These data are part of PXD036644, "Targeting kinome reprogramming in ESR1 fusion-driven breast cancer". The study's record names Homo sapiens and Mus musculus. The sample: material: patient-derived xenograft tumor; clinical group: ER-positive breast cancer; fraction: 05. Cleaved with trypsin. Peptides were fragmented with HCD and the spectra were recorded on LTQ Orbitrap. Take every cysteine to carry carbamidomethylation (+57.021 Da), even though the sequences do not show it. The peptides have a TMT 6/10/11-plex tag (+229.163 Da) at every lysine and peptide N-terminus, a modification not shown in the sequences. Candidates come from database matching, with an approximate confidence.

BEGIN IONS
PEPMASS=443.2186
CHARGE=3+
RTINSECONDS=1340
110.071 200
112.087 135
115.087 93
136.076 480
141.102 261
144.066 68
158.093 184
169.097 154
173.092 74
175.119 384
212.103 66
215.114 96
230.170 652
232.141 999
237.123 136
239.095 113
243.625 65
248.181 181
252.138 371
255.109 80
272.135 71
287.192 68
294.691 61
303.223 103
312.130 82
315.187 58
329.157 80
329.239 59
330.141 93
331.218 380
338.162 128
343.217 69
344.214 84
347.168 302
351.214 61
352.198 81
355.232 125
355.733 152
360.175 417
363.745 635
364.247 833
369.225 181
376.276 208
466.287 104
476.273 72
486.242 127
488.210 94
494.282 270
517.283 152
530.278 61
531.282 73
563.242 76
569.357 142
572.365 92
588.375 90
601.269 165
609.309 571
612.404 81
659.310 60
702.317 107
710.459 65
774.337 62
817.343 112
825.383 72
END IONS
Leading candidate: TYDTDRDGR, probability 0.99
Elemental formula: C51[13C]4H87N16[15N]O21; Monoisotopic mass: 1326.6367 Da; Share of listed intensity explained: 55%; Bond coverage: 7 of 8; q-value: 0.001; Precursor neutral mass: 1326.634 Da; Cleavage: one end was not made by the enzyme; Residues the ladder does not order: T4-D5
Ion assignments:
112.087  immonium R-NH3
136.076  immonium Y
158.093  y1-NH3
175.119  y1
215.114  y2-NH3
230.170  cleaved tag
232.141  y2
243.625  y4-NH3^2
252.138  y4^2
272.135  int. DR
303.223  a1
329.157  y3-H2O
330.141  y3-NH3
331.218  b1
347.168  y3
360.175  y6^2
466.287  a2
476.273  b2-H2O
486.242  y4-NH3
488.210  int. DTDR
494.282  b2
601.269  y5-NH3
609.309  b3
702.317  y6-NH3
817.343  y7-NH3
825.383  b5